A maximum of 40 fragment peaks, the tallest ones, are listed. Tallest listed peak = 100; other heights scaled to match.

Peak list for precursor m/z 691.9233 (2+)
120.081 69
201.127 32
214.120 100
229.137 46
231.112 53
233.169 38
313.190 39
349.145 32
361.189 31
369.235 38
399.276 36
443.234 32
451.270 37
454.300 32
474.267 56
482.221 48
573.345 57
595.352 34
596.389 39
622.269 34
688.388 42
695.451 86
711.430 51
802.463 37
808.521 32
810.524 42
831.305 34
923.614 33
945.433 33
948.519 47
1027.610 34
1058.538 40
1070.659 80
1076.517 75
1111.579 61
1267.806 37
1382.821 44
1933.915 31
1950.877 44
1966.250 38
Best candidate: VNVFIVSVAKPIP, probability 0.90
Calculated mass: 1381.8333 Da; Explained intensity: 33%; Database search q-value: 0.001; From protein: Cochlin (COCH, O43405); Position in protein: 294-306; Protein's organism: Homo sapiens; Precursor neutral mass: 1381.832 Da
Interpreted peaks:
120.081: F immonium
214.120: b2
313.190: b3
361.189: internal-NVF
443.234: b4-NH3
454.300: y4
573.345: b5
711.430: y7
810.524: y8
923.614: y9
1070.659: y10
1267.806: b12

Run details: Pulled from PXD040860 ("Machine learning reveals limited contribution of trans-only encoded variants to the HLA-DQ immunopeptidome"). The sample is from Homo sapiens. Sample details: run type: fraction series; strain: IHW09052; material: HLA-homozygous B lymphoblastoid cells; medium: RPMI with 15% fetal bovine serum and sodium pyruvate; extract: HLA-DQ-bound peptides (SPVL3 antibody affinity eluate); fraction: RP-HPLC fraction 24. No protease digestion was performed before the peptides were measured. Which instrument? TripleTOF 5600.